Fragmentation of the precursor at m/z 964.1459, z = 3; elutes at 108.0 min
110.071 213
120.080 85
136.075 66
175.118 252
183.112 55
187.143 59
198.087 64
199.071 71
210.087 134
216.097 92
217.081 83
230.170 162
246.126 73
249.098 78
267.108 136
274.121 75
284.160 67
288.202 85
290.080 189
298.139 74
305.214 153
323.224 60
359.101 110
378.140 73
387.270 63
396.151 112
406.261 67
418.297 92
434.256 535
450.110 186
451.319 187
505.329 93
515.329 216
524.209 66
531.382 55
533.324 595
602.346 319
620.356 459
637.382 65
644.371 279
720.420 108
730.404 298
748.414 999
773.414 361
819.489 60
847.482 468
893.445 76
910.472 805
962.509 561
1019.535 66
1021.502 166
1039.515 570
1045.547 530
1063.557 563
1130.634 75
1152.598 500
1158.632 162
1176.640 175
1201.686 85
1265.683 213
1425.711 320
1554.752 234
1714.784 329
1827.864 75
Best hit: [TMTpro]-EVSQVDTIC[Carbamidomethyl]EC[Carbamidomethyl]LLEHEEQVLR [very strong, 99%]
Chemical formula: C115[13C]7H201N31[15N]2O43S2
Monoisotopic mass: 2889.4173 Da
Matched intensity: 89%
Organism: Mus musculus
Labelled peaks:
- 175.118: y1
- 288.202: y2
- 387.270: y3
- 515.329: y4
- 644.371: y5
- 773.414: y6
- 910.472: y7
- 1039.515: y8
- 1152.598: y9
- 1265.683: y10
- 1425.711: y11
- 1554.752: y12
- 1714.784: y13
- 1827.864: y14
- 434.256: b1
- 533.324: b2
- 620.356: b3
- 748.414: b4
- 847.482: b5
- 962.509: b6
- 1063.557: b7
- 1176.640: b8
- 893.445: y7-NH3
- 1021.502: y8-H2O
- 602.346: b3-H2O
- 730.404: b4-H2O
- 1045.547: b7-H2O
- 1158.632: b8-H2O
- 406.261: a1
- 505.329: a2
- 720.420: a4
- 819.489: a5
- 198.087: internal SQ-H2O
- 199.071: internal DT-H2O
- 216.097: internal SQ
- 217.081: internal DT
- 246.126: internal IC[Carbamidomethyl]-CO
- 249.098: internal EH-H2O
- 267.108: internal EH
- 274.121: internal IC[Carbamidomethyl]
- 290.080: internal C[Carbamidomethyl]E
- 378.140: internal EHE-H2O
- 396.151: internal EHE
- 450.110: internal C[Carbamidomethyl]EC[Carbamidomethyl]
- 524.209: internal HEEQ
- 110.071: immonium H
- 305.214: whole tag

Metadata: Sample from Mus musculus. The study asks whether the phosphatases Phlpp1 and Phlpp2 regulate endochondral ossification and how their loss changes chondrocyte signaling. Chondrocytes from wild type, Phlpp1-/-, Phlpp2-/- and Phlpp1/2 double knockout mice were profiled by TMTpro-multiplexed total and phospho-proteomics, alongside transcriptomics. The sample: material: chondrocytes; extract: total protein (unenriched); fraction: 11. Enzyme: trypsin. Instrument of acquisition: Orbitrap Fusion Lumos.